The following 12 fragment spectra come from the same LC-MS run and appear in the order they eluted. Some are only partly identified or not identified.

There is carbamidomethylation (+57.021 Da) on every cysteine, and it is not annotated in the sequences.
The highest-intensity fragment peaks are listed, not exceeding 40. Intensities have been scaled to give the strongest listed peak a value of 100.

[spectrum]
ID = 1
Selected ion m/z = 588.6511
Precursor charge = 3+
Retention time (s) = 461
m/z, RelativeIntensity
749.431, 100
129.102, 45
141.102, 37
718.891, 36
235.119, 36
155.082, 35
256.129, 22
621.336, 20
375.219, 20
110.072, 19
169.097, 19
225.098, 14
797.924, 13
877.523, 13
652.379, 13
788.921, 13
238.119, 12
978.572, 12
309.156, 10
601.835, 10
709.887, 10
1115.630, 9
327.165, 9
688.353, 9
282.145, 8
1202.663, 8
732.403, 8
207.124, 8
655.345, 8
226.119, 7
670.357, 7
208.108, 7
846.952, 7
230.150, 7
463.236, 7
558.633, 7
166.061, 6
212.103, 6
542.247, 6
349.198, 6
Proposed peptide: APGTPHSHTKPYVRSK via the M+1 peak (very strong)
Theoretical neutral mass: 1761.9275 Da
Share of listed intensity explained: 86%
Backbone bonds with an ion: 9 of 15
Peaks accounted for: 652.38 -> y5, 749.43 -> y6, 375.22 -> y6++, 877.52 -> y7, 978.57 -> y8, 1115.63 -> y9, 1202.66 -> y10, 601.84 -> y10++, 718.89 -> y12++, 797.92 -> y14++, 169.10 -> b2, 226.12 -> b3, 327.17 -> b4, 129.10 -> y1-H2O, 732.40 -> y6-NH3, 709.89 -> y12-H2O++, 788.92 -> y14-H2O++, 208.11 -> b3-H2O, 309.16 -> b4-H2O, 141.10 -> a2, 155.08 -> int. PG, 207.12 -> int. PH-CO, 225.10 -> int. HS, 230.15 -> int. TK, 235.12 -> int. PH, 238.12 -> int. PGT-H2O, 256.13 -> int. PGT, 688.35 -> int. PHSHTK, 110.07 -> Imm-H

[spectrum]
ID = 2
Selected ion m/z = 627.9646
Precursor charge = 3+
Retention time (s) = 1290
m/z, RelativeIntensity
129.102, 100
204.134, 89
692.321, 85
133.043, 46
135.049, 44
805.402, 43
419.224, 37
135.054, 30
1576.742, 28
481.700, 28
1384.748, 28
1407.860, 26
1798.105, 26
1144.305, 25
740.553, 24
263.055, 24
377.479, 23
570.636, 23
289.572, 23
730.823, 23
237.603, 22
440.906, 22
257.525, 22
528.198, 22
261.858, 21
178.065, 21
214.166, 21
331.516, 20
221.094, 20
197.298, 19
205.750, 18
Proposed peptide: NKRDQCCIISGESGAGK via the M+2 peak (strong)
Theoretical neutral mass: 1878.8676 Da
Share of listed intensity explained: 43%
Backbone bonds with an ion: 5 of 16
Peaks accounted for: 204.13 -> y2, 419.22 -> y5, 692.32 -> y8, 805.40 -> y9, 481.70 -> b7++, 129.10 -> y1-H2O, 133.04 -> Imm-C(cam)

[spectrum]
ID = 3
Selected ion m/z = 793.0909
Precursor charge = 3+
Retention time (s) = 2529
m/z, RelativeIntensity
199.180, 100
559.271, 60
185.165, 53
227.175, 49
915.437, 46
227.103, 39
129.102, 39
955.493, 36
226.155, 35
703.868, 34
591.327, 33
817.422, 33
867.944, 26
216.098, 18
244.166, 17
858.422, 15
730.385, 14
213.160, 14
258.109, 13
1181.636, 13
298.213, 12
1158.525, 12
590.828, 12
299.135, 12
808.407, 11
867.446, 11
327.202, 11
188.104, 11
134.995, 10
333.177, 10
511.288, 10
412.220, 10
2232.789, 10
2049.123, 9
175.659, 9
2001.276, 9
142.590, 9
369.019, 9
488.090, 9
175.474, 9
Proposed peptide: LVNTTITPEPEPKPQPNSREK via the M+2 peak (strong)
Theoretical neutral mass: 2374.2492 Da
Share of listed intensity explained: 35%
Backbone bonds with an ion: 7 of 20
Peaks accounted for: 730.39 -> y6, 955.49 -> y8, 590.83 -> y10++, 703.87 -> y12++, 867.45 -> y15++, 213.16 -> b2, 327.20 -> b3, 129.10 -> y1-H2O, 808.41 -> y14-NH3++, 511.29 -> b5-H2O, 185.17 -> a2, 299.14 -> int. PNS, 591.33 -> y10++ 13C, 867.94 -> y15++ 13C

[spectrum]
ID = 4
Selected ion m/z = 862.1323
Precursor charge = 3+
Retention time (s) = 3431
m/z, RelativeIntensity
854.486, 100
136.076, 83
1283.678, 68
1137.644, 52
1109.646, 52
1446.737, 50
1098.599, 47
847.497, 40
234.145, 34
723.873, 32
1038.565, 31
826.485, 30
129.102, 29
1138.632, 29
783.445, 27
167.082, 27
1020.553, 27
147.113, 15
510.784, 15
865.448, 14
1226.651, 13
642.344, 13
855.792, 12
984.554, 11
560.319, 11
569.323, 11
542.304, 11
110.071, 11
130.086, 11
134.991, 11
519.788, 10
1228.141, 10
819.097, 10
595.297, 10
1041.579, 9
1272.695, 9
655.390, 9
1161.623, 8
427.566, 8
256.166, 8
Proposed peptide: GTVQRLGAAPSVYGGAGGHGTRISVSK via the M+1 peak (very strong)
Theoretical neutral mass: 2582.3677 Da
Share of listed intensity explained: 87%
Backbone bonds with an ion: 14 of 26
Peaks accounted for: 147.11 -> y1, 234.15 -> y2, 847.50 -> y8, 984.55 -> y9, 1041.58 -> y10, 1098.60 -> y11, 1226.65 -> y13, 1283.68 -> y14, 642.34 -> y14++, 1446.74 -> y15, 723.87 -> y15++, 865.45 -> y18++, 542.30 -> b5, 655.39 -> b6, 783.45 -> b8, 854.49 -> b9, 1038.57 -> b11, 519.79 -> b11++, 1137.64 -> b12, 569.32 -> b12++, 129.10 -> y1-H2O, 130.09 -> y1-NH3, 1020.55 -> b11-H2O, 510.78 -> b11-H2O++, 560.32 -> b12-H2O++, 826.49 -> a9, 1109.65 -> a12, 855.79 -> prec-H2O+++, 110.07 -> Imm-H, 136.08 -> Imm-Y

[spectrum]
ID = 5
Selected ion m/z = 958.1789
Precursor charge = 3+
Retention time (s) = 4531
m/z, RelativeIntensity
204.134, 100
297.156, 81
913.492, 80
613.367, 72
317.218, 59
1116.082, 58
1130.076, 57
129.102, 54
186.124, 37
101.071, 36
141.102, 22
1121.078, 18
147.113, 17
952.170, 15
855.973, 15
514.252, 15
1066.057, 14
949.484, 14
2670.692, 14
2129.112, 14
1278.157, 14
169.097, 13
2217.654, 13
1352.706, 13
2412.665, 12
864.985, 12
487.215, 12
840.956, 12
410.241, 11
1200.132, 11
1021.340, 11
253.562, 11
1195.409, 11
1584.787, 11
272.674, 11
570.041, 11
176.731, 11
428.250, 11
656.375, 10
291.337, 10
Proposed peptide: ELNTLRVTRSAAPSTLDSSSTAPAQLGK via the M+1 peak (weak)
Peaks accounted for: 147.11 -> y1, 204.13 -> y2, 317.22 -> y3, 613.37 -> y6, 855.97 -> b16++, 913.49 -> b17++, 1130.08 -> b22++, 1278.16 -> b25++, 129.10 -> y1-H2O, 186.12 -> y2-H2O, 428.25 -> y4-NH3, 1121.08 -> b22-H2O++, 952.17 -> prec-NH3+++, 141.10 -> int. AP-CO, 169.10 -> int. AP, 297.16 -> int. PAQ, 410.24 -> int. PAQL, 514.25 -> int. PSTLD, 101.07 -> Imm-Q

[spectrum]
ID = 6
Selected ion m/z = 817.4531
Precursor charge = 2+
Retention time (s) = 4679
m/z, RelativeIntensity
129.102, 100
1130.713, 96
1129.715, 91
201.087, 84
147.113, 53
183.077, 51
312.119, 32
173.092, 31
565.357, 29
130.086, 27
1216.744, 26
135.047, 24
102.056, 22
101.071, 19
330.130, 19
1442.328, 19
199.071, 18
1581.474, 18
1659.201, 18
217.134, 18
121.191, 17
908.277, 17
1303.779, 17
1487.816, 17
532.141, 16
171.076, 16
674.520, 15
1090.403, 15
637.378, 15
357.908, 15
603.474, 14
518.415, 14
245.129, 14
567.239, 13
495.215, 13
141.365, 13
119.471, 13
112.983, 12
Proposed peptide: EAESSPFVERLLKK via the M+1 peak (strong)
Theoretical neutral mass: 1631.8883 Da
Share of listed intensity explained: 67%
Backbone bonds with an ion: 5 of 13
Peaks accounted for: 147.11 -> y1, 1129.72 -> y9, 565.36 -> y9++, 1216.74 -> y10, 1303.78 -> y11, 201.09 -> b2, 330.13 -> b3, 129.10 -> y1-H2O, 130.09 -> y1-NH3, 183.08 -> b2-H2O, 312.12 -> b3-H2O, 102.06 -> a1, 173.09 -> a2, 217.13 -> int. PF-CO, 245.13 -> int. PF, 1130.71 -> y9 13C

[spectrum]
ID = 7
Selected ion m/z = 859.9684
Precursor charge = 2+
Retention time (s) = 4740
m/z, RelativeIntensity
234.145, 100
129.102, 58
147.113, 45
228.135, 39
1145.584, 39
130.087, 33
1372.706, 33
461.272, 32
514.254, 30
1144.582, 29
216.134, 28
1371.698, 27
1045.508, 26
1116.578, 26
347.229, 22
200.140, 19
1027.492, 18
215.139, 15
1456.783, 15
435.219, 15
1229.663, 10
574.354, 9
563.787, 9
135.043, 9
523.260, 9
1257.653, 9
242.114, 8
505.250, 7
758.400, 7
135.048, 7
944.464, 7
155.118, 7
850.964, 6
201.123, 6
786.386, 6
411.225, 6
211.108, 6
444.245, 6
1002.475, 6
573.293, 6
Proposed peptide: EINRCITGTVLNISK via the M+1 peak (very strong)
Theoretical neutral mass: 1716.9193 Da
Share of listed intensity explained: 90%
Backbone bonds with an ion: 8 of 14
Peaks accounted for: 147.11 -> y1, 234.15 -> y2, 347.23 -> y3, 461.27 -> y4, 574.35 -> y5, 786.39 -> b6, 944.46 -> b8, 1045.51 -> b9, 523.26 -> b9++, 1144.58 -> b10, 1257.65 -> b11, 1371.70 -> b12, 129.10 -> y1-H2O, 130.09 -> y1-NH3, 216.13 -> y2-H2O, 444.25 -> y4-NH3, 435.22 -> b7-H2O++, 1027.49 -> b9-H2O, 514.25 -> b9-H2O++, 563.79 -> b10-H2O++, 215.14 -> a2, 758.40 -> a6, 1116.58 -> a10, 1229.66 -> a11, 850.96 -> prec-NH3++, 200.14 -> int. IN-CO, 201.12 -> int. TV, 228.14 -> int. IN, 1145.58 -> b10 13C, 1372.71 -> b12 13C

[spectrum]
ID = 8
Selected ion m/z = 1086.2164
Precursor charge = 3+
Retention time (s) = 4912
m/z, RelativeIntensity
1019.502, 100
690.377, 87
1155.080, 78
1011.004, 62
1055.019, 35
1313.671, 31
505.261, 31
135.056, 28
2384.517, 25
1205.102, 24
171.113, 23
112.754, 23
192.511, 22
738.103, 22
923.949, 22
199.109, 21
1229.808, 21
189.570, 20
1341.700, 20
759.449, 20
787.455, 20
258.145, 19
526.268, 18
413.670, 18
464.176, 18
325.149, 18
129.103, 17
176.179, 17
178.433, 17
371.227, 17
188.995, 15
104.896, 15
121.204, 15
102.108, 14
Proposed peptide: SSGPTSLFAVTVAPPGARQGQQQAGGDGKTEQK via the M+1 peak (weak)
Peaks accounted for: 505.26 -> y4, 690.38 -> y6, 1019.50 -> y20++, 1055.02 -> y21++, 1155.08 -> y23++, 1313.67 -> y26++, 129.10 -> y1-H2O, 258.15 -> y2-NH3, 171.11 -> int. AV, 199.11 -> int. PT, 371.23 -> int. AVTV

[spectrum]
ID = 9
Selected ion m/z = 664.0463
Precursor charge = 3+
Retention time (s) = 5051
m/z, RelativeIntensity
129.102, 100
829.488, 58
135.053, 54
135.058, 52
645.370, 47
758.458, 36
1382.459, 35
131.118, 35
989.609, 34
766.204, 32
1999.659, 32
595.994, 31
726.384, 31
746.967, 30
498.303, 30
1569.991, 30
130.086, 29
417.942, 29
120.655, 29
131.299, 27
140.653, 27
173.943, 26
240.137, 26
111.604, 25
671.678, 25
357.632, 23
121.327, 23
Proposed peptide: RVLEFIAVSQLRGSTQGK via the M+1 peak (weak)
Peaks accounted for: 498.30 -> b4, 645.37 -> b5, 758.46 -> b6, 829.49 -> b7, 129.10 -> y1-H2O, 130.09 -> y1-NH3

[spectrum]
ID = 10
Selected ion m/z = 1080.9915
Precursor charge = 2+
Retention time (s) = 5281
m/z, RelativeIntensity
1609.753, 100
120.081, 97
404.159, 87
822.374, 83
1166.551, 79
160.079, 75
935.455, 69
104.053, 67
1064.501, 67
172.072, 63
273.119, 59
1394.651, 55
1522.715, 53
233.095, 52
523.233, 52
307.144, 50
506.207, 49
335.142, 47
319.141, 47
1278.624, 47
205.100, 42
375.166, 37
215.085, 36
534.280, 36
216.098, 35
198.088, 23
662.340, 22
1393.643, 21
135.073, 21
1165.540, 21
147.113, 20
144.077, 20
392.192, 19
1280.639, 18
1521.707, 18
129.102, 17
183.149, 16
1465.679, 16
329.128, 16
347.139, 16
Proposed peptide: MTNGFSGADLTEICQRACK via the M+2 peak (very strong)
Theoretical neutral mass: 2157.9605 Da
Share of listed intensity explained: 74%
Backbone bonds with an ion: 14 of 18
Peaks accounted for: 147.11 -> y1, 307.14 -> y2, 534.28 -> y4, 662.34 -> y5, 822.37 -> y6, 935.46 -> y7, 1064.50 -> y8, 1165.54 -> y9, 1278.62 -> y10, 1393.64 -> y11, 1521.71 -> y13, 233.10 -> b2, 347.14 -> b3, 404.16 -> b4, 129.10 -> y1-H2O, 215.09 -> b2-H2O, 329.13 -> b3-H2O, 205.10 -> a2, 319.14 -> a3, 144.08 -> int. NG-CO, 172.07 -> int. NG, 198.09 -> int. TN-H2O, 216.10 -> int. TN, 273.12 -> int. TNG, 104.05 -> Imm-M, 120.08 -> Imm-F, 1166.55 -> y9 13C, 1394.65 -> y11 13C, 1522.72 -> y13 13C

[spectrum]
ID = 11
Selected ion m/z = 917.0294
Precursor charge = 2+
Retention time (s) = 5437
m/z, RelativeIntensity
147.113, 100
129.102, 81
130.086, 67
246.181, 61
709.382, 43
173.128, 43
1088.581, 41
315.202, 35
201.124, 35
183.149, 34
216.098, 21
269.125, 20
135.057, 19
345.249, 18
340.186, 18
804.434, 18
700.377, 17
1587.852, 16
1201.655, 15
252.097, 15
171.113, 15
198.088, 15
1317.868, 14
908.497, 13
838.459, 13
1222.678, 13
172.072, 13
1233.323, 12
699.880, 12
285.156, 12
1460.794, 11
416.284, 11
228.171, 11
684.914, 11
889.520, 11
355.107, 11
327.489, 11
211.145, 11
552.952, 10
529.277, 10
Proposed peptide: SINSRVFIGNLNTAVVK via the M+1 peak (strong)
Theoretical neutral mass: 1831.0316 Da
Share of listed intensity explained: 63%
Backbone bonds with an ion: 8 of 16
Peaks accounted for: 147.11 -> y1, 246.18 -> y2, 345.25 -> y3, 416.28 -> y4, 201.12 -> b2, 804.43 -> b7, 1088.58 -> b10, 1201.66 -> b11, 129.10 -> y1-H2O, 130.09 -> y1-NH3, 228.17 -> y2-H2O, 699.88 -> b13-H2O++, 700.38 -> b13-NH3++, 173.13 -> a2, 171.11 -> int. IG, 172.07 -> int. GN, 198.09 -> int. NT-H2O, 216.10 -> int. NT, 285.16 -> int. IGN

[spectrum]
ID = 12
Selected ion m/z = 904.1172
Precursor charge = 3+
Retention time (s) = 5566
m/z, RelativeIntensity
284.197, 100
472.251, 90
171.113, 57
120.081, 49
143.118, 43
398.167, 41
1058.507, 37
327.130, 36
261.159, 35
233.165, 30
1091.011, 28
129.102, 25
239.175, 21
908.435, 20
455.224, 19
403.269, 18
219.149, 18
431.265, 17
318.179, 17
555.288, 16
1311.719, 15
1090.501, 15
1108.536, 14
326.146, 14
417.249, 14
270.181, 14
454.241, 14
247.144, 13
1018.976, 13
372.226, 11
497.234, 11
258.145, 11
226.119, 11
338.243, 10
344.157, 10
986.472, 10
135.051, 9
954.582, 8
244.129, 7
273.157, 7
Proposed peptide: GILFVGSGVSGGEEGARYGPSLM[+15.9949]PGGNK via the M+1 peak (strong)
Theoretical neutral mass: 2708.3228 Da
Share of listed intensity explained: 70%
Backbone bonds with an ion: 6 of 27
Peaks accounted for: 318.18 -> y3, 472.25 -> y5, 1090.50 -> y23++, 171.11 -> b2, 284.20 -> b3, 431.27 -> b4, 129.10 -> y1-H2O, 244.13 -> y2-NH3, 455.22 -> y5-NH3, 555.29 -> y6-CH4SO, 1058.51 -> y23-CH4SO++, 143.12 -> a2, 403.27 -> a4, 219.15 -> int. FV-CO, 233.17 -> int. LF-CO, 247.14 -> int. FV, 261.16 -> int. LF, 326.15 -> int. PGGN, 417.25 -> int. LFVG, 120.08 -> Imm-F, 1091.01 -> y23++ 13C

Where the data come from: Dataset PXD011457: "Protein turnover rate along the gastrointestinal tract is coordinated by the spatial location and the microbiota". The sample comes from Mus musculus. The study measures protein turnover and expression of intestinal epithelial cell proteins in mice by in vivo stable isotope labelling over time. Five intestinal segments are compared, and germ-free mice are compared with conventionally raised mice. Epithelial cells were lysed in boiling SDS buffer, digested with LysC by FASP and fractionated by SAX into pH fractions. Mucus samples were prepared by FASP with guanidinium chloride. Analysis was by nanoLC-MS/MS on a Q Exactive. The sample: fraction: SAX fraction pH 11. Tandem mass spectra were obtained by HCD.